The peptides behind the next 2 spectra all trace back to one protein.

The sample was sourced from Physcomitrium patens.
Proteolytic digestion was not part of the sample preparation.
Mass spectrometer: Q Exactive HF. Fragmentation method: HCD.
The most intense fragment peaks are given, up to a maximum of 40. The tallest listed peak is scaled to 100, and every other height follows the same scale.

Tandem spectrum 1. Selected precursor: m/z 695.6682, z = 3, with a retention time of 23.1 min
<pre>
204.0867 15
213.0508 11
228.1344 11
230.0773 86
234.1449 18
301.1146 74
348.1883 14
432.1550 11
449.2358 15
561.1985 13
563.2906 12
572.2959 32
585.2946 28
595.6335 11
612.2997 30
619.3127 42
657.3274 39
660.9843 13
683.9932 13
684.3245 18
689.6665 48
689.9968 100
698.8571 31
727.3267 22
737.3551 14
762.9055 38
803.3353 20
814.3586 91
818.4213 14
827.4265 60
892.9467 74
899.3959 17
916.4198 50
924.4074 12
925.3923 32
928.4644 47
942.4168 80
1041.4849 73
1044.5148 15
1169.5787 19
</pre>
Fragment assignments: 234.14 y2+; 348.19 y3+; 449.24 y4+; 612.30 y5+; 727.33 y6+; 814.36 y7+; 942.42 y8+; 1041.48 y9+; 1169.58 y10+; 585.29 y10++; 698.86 y12++; 762.91 y13++; 827.43 y14++; 892.95 y15++; 595.63 y15+++; 928.46 y16++; 619.31 y16+++; 657.33 y17+++; 230.08 b2+; 301.11 b3+; 432.16 b4+; 561.20 b5+; 803.34 b7+; 916.42 b8+; 1044.51 b9+; 572.30 b10++; 737.36 b13++; 924.41 y8-H2O+; 925.39 y8-NH3+; 818.42 y14-H2O++; 213.05 b2-NH3+; 899.40 b8-NH3+; 563.29 b10-H2O++; 689.67 p-H2O+++; 690.00 p-NH3+++; 228.13 internal NI
Candidate: DNAMEKNIKVQSDYTNSK (confidence 99%)

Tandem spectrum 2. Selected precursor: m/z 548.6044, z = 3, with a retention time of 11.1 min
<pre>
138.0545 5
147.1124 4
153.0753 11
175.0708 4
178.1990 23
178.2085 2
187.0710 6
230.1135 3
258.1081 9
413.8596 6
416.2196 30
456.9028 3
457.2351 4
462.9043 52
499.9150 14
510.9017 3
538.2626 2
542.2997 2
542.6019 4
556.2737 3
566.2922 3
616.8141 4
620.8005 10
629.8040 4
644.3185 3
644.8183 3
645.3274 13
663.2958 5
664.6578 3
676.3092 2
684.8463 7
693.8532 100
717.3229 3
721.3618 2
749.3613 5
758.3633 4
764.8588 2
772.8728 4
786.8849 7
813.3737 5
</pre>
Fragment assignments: 147.11 y1+; 416.22 y7++; 566.29 y10++; 616.81 y11++; 645.33 y12++; 693.85 y13++; 462.90 y13+++; 786.88 y15++; 258.11 b3+; 813.37 b9+; 684.85 y13-H2O++; 230.11 a3+; 542.60 p-H2O+++; 187.07 internal GE; 556.27 internal PGTGKD
Candidate: AGEPGTGKDERNLGDK (confidence 99%)

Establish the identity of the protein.
Uncharacterized protein (LOC112279575, A0A2K1KUE8).

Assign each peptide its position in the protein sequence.
AGEPGTGKDERNLGDK (50-65), DNAMEKNIKVQSDYTNSK (157-174).

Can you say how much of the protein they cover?
20% coverage, from 34 of 174 residues.